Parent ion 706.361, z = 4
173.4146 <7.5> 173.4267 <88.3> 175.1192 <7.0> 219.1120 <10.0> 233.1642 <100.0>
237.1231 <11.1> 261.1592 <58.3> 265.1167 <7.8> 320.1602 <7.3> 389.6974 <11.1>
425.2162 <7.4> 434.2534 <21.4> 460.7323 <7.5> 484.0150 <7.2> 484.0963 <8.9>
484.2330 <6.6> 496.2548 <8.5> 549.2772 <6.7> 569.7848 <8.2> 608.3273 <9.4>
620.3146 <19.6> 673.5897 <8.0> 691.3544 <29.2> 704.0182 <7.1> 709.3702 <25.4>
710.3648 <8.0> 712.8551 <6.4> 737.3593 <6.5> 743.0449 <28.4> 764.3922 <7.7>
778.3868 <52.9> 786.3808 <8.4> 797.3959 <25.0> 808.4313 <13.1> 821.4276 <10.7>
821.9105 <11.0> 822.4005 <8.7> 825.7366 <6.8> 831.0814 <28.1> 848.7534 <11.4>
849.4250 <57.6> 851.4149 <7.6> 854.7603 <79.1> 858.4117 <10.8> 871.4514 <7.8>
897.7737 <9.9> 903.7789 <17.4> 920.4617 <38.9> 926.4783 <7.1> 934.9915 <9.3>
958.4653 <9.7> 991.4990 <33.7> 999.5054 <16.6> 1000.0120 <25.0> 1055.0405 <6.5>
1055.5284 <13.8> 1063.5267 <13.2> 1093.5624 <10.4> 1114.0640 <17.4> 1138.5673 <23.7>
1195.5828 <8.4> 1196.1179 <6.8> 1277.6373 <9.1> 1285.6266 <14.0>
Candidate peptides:
#1 IFATYTQEQVDKIFFAAASAADKMR (prob. 0.99)
Modified residues: none
Chemical formula: C128H196N32O38S
Explained intensity: 73%
Bonds covered: 21 of 24
Order not fixed by the main ion series: Q9-V10, D11-K12, K23-M24
Assignments:
ion	m/z
y1+	175.12
y3+	434.25
y4+	549.28
y5+	620.31
y6+	691.35
y7+	778.39
y7++	389.70
y8+	849.43
y8++	425.22
y9+	920.46
y9++	460.73
y10+	991.50
y10++	496.25
y11+	1138.57
y11++	569.78
y12+	1285.63
y15++	821.43
y17++	934.99
y18++	999.51
y19++	1063.53
y19+++	709.37
y20++	1114.06
y20+++	743.04
y21++	1195.58
y21+++	797.40
y22+++	831.08
y23+++	854.76
y24+++	903.78
b2+	261.16
b12++	712.86
y17-NH3++	926.48
a2+	233.16
FA internal	219.11
TY-CO internal	237.12
TY internal	265.12
FAT internal	320.16
y18++ M+1	1000.01

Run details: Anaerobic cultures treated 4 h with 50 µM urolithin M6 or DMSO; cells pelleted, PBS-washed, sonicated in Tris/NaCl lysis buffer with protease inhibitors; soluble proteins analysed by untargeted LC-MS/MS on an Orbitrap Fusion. Conditions of this sample: material: cell lysate; treatment: vehicle (DMSO); time: 4 h. The digestion used trypsin. Run on Orbitrap Fusion.